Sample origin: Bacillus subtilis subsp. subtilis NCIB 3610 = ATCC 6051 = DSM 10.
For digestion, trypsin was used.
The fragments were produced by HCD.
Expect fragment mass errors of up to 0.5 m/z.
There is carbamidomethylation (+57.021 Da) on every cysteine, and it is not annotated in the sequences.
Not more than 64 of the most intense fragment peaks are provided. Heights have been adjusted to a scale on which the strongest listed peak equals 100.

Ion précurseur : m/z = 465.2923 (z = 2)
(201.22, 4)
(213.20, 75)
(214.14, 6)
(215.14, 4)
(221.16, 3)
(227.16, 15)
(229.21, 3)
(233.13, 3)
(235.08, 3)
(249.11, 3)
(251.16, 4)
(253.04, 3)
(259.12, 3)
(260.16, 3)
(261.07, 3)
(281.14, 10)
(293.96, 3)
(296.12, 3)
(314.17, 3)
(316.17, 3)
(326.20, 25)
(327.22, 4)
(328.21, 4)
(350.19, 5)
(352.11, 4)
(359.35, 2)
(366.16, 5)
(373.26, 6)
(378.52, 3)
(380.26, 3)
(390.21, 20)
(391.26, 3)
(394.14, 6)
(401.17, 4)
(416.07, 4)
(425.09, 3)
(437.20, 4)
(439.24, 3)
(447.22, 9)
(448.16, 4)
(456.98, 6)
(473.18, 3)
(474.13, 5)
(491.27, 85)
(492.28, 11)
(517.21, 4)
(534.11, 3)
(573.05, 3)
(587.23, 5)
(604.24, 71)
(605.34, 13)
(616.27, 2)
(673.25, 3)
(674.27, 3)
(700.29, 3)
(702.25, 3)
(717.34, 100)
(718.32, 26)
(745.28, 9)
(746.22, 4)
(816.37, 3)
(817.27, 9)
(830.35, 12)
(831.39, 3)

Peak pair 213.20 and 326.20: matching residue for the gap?
A difference of 113.00 is observed; it matches leucine or isoleucine (L/I), residue mass 113.08.

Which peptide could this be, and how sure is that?
VLLITGGTR (99%)

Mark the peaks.
y4 390.21; y5 491.27; y6 604.24; y7 717.34; y8 830.35; b2 213.20; b3 326.20; b4 439.24; y2-NH3 259.12; y3-NH3 316.17; y5-H2O 473.18; y6-NH3 587.23; y4 iso1 391.26; y5 iso1 492.28; y6 iso1 605.34; y7 iso1 718.32; y8 iso1 831.39